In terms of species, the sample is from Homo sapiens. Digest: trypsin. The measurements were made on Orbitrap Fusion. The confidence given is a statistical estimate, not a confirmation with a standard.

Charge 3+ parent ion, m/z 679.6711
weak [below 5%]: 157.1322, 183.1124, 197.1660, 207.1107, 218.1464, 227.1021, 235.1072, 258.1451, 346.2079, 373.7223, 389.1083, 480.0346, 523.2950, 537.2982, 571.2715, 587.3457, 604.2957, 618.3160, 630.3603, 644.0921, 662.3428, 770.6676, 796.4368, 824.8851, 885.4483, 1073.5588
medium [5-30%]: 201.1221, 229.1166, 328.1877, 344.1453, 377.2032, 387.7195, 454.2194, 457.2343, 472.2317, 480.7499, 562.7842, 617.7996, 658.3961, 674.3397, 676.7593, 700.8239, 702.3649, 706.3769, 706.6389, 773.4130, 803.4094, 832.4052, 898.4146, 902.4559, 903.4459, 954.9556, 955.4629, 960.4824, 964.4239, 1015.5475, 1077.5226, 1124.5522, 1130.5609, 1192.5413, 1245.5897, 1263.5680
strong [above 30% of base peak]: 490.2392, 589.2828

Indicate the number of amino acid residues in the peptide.
It contains 17 residues.

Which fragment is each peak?
377.2032 (y3) | 589.2828 (y5) | 702.3649 (y6) | 803.4094 (y7) | 964.4239 (y8) | 1077.5226 (y9) | 1192.5413 (y10) | 1263.5680 (y11) | 700.8239 (y12^2+) | 824.8851 (y14^2+) | 898.4146 (y15^2+) | 954.9556 (y16^2+) | 387.7195 (b6^2+) | 960.4824 (b8) | 480.7499 (b8^2+) | 1073.5588 (b9) | 537.2982 (b9^2+) | 617.7996 (b10^2+) | 258.1451 (y2-18) | 571.2715 (y5-18) | 1245.5897 (y11-18) | 472.2317 (b8-17^2+) | 955.4629 (y16^2+ iso1)

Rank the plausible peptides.
1) KLFTFHADIC(+58.01)TLPDTEK (very high, 99%)

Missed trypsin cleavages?
Yes, 1; the enzyme did not cut after K1.

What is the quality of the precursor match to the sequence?
The calculated m/z equals 679.6714; accordingly, the error equals -0.5 ppm.

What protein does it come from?
Albumin (ALB, P02769, Bos taurus), residues 528 to 544.

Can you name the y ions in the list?
y3, y5, y6, y7, y8, y9, y10, y11, y12, y14, y15 and y16.